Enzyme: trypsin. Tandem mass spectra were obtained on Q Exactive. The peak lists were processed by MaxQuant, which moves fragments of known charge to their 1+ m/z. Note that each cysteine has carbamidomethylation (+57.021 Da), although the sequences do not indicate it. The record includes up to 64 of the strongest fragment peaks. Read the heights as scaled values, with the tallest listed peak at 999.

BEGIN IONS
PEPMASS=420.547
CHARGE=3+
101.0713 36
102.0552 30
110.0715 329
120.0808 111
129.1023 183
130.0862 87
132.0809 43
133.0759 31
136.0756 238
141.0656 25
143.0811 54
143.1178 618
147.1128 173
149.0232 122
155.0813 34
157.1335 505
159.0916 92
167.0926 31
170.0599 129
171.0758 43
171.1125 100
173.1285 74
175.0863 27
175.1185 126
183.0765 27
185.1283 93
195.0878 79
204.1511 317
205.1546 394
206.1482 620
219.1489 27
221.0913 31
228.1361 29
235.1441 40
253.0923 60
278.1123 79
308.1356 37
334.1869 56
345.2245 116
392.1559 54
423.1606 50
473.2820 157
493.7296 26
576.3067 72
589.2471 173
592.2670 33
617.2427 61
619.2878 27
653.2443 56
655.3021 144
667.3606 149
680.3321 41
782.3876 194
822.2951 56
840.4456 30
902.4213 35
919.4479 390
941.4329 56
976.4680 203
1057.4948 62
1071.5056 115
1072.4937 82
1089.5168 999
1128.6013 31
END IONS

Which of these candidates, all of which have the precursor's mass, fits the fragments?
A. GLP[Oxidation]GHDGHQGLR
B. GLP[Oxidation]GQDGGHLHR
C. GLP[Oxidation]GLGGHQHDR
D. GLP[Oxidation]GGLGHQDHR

Answer: A (GLP[Oxidation]GHDGHQGLR). In terms of matched b and y ions, the counts are 10 for A, 5 for B, 5 for C and 5 for D.

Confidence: probable
Fragment matches: y1 +R = 175.1185; y3 +GL = 345.2245; y4 +Q = 473.2820; y6 +GH = 667.3606; y6²⁺ = 334.1869; y7 +D = 782.3876; y8 +H = 919.4479; y9 +G = 976.4680; y10 +P[Oxidation] = 1089.5168; b2 +GL = 171.1125; y8-NH3 = 902.4213; y10-H2O = 1071.5056; y10-NH3 = 1072.4937; a2 = 143.1178; internal-P[Oxidation]G-CO = 143.0811; internal-GH-CO = 167.0926; internal-P[Oxidation]G = 171.0758; internal-GH = 195.0878; internal-HD = 253.0923; internal-P[Oxidation]GH = 308.1356; internal-P[Oxidation]GHD = 423.1606; internal-P[Oxidation]GHDGH = 617.2427; Imm-Q = 101.0713; Imm-H = 110.0715